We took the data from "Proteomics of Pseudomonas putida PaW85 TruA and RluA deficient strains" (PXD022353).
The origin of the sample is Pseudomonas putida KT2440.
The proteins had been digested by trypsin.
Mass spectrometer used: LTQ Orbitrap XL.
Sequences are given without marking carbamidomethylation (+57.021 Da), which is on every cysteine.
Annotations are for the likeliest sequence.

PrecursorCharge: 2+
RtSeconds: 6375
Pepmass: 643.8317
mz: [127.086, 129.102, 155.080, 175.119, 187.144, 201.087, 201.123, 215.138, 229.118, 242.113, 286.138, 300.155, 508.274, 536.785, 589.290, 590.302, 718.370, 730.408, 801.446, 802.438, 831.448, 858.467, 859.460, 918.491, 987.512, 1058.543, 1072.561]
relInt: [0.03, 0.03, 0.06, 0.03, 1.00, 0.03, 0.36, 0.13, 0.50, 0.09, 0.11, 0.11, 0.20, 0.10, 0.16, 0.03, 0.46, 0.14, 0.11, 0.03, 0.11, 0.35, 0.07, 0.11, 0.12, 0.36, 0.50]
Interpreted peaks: y1+ +R 175.119 | y6+ 730.408 | y7+ +A 801.446 | y8+ +G 858.467 | y9+ +E 987.512 | y10+ +A 1058.543 | b2+ +VE 229.118 | b3+ +A 300.155 | a2+ 201.123
Best candidate: VEAEGAAEIIER (95%)
Mods: none | Formula: C54H91N15O21 | Intensity explained: 39% | Taxon: Pseudomonas putida | Order not shown by the fragments: V1-E2, A7-E11